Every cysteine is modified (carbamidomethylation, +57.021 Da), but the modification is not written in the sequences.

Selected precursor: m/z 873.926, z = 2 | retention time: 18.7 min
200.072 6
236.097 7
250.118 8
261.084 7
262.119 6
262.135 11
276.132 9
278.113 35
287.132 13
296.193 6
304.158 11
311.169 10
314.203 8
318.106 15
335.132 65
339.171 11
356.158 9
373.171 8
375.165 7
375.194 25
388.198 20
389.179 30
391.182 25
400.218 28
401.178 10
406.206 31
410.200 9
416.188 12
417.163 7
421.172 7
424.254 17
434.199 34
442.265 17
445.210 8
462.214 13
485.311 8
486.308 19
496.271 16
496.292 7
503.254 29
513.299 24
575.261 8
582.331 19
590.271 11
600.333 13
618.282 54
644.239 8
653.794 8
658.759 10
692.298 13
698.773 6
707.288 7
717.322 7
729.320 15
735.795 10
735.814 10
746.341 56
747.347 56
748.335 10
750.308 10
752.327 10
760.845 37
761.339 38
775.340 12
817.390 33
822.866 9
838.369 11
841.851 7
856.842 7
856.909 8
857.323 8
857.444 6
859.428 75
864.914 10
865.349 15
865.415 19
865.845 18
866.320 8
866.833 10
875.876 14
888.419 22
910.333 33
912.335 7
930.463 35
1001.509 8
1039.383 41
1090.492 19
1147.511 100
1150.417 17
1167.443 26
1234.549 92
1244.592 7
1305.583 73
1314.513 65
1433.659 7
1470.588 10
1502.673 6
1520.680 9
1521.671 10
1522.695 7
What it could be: {"LLSQASGCALQDQAER": "99%"}
Modifications: only the fixed ones; Monoisotopic mass: 1745.8366 Da; Backbone bonds with an ion: 13 of 15; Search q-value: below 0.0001; Taxon: Mus musculus; Order not fixed by the main ion series: E15-R16
Assigned peaks:
304.16: y2
375.19: y3
503.25: y4
618.28: y5
746.34: y6
859.43: y7
930.46: y8
1090.49: y9
1147.51: y10
1234.55: y11
1305.58: y12
1433.66: y13
717.32: y13++
1520.68: y14
760.85: y14++
314.20: b3
442.27: b4
513.30: b5
600.33: b6
817.39: b8
888.42: b9
1001.51: b10
1244.59: b12
287.13: y2-NH3
729.32: y6-NH3
1502.67: y14-H2O
752.33: y14-NH3++
296.19: b3-H2O
424.25: b4-H2O
496.27: b5-NH3
582.33: b6-H2O
864.91: precursor-H2O++
865.42: precursor-NH3++
400.22: internal LSQA
1521.67: y14 isotope
Probably mixed in: YNGVFQECCQAEDK (2+), giving b2 278.11, b3 335.13, y3 391.18, y6 750.31, b7 838.37, y7 910.33, y8 1039.38, y9 1167.44, y10 1314.51, y12 1470.59

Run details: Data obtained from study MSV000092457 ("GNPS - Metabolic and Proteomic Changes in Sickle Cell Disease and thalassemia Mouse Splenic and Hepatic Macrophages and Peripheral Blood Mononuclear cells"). Taxonomy: Mus musculus. Sample details: material: spleen macrophages; health: beta-thalassemia; genotype: Hbbth3/+ (heterozygous beta1/beta2 globin deletion). Proteins were cut into peptides with trypsin. Acquisition was done on timsTOF Pro 2.